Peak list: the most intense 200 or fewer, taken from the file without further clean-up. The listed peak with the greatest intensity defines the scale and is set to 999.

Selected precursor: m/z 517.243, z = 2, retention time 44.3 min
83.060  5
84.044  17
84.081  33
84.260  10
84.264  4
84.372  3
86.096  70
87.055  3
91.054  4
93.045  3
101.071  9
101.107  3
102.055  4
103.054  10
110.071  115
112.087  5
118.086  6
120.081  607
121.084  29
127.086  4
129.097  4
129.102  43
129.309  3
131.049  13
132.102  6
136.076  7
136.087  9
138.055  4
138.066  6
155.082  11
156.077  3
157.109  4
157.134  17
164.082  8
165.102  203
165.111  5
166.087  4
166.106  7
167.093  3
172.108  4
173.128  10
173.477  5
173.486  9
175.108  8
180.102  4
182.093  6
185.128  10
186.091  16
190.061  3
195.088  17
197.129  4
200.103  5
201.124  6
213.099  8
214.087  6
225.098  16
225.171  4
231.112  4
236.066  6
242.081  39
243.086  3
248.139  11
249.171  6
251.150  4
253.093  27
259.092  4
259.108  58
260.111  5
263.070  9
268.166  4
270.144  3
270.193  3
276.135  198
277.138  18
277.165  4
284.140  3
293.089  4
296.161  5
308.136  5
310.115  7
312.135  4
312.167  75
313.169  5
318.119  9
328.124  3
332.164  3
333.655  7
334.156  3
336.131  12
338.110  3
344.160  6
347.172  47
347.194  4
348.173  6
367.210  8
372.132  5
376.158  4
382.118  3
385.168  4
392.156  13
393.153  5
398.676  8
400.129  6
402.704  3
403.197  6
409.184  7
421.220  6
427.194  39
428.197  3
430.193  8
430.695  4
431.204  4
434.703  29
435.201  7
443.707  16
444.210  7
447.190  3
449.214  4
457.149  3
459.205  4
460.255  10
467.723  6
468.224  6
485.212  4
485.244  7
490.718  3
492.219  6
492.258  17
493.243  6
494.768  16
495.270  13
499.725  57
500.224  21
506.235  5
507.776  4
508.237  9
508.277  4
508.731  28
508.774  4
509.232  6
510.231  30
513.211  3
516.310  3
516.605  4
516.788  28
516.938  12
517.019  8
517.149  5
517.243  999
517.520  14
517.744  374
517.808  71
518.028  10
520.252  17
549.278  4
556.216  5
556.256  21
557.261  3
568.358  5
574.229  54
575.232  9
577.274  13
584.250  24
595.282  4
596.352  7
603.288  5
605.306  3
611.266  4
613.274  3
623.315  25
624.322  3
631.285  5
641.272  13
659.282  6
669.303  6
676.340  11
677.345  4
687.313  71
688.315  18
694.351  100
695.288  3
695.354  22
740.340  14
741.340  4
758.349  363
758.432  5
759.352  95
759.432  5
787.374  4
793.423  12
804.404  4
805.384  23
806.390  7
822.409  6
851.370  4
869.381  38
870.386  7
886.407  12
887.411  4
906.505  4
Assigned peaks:
- 118.086: y1 +V
- 175.108: y2 +G
- 312.167: y3 +H
- 427.194: y4 +D
- 574.229: y5 +M(ox)
- 687.313: y6 +L
- 344.160: y6²⁺
- 758.349: y7 +A
- 886.407: y8 +Q
- 443.707: y8²⁺
- 276.135: b2 +FQ
- 347.172: b3 +A
- 460.255: b4 +L
- 430.193: b7²⁺ +M(ox)DH
- 409.184: y4-H2O
- 510.231: y5-CH4SO
- 556.216: y5-H2O
- 623.315: y6-CH4SO
- 669.303: y6-H2O
- 694.351: y7-CH4SO
- 740.340: y7-H2O
- 822.409: y8-CH4SO
- 869.381: y8-NH3
- 434.703: y8-H2O²⁺
- 259.108: b2-NH3
- 248.139: a2
- 485.244: prec-CH4SO²⁺
- 508.237: prec-H2O²⁺
- 508.731: prec-NH3²⁺
- 517.243: prec²⁺
- 157.134: internal AL-CO
- 167.093: internal HG-CO
- 172.108: internal QA-CO
- 185.128: internal AL
- 195.088: internal HG
- 200.103: internal QA
- 225.098: internal DH-CO
- 253.093: internal DH
- 263.070: internal M(ox)D
- 310.115: internal DHG
- 332.164: internal ALM(ox)
- 400.129: internal M(ox)DH
- 447.190: internal ALM(ox)D
- 457.149: internal M(ox)DHG
- 513.211: internal LM(ox)DH
- 84.044: imm(Q-NH3)
- 86.096: imm(L/I)
- 101.071: imm(Q)
- 110.071: imm(H)
- 120.081: imm(F)
- 121.084: imm(F) isotope
- 260.111: b2-NH3 isotope
- 277.138: b2 isotope
- 313.169: y3 isotope
- 348.173: b3 isotope
- 428.197: y4 isotope
- 430.695: b7²⁺ isotope
- 435.201: y8-H2O²⁺ isotope
- 444.210: y8²⁺ isotope
- 509.232: prec-NH3²⁺ isotope
- 517.744: prec²⁺ isotope
- 575.232: y5 isotope
- 624.322: y6-CH4SO isotope
- 688.315: y6 isotope
- 695.354: y7-CH4SO isotope
- 741.340: y7-H2O isotope
- 759.352: y7 isotope
- 870.386: y8-NH3 isotope
- 887.411: y8 isotope
Best candidate: FQALM(ox)DHGV
Confidence: very high, 99%
Mods: oxidation on M5; Elemental formula: C45H68N12O14S; Explained intensity: 75%; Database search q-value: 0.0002; Precursor neutral mass: 1032.471 Da; Residues the ladder does not order: none

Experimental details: The material is from Homo sapiens. Recorded for this sample: run type: fraction series; strain: SK-N-MC expressing HLA-A*02:01; material: cells; health: Ewing sarcoma; treatment: interferon gamma; dose: 100 IU/mL; time: 24 h; extract: HLA class I peptides (bb7.2 immunoprecipitation); fraction: 9. No protease digestion was performed before the peptides were measured. Fragment spectra were generated by HCD and measured on Orbitrap Fusion.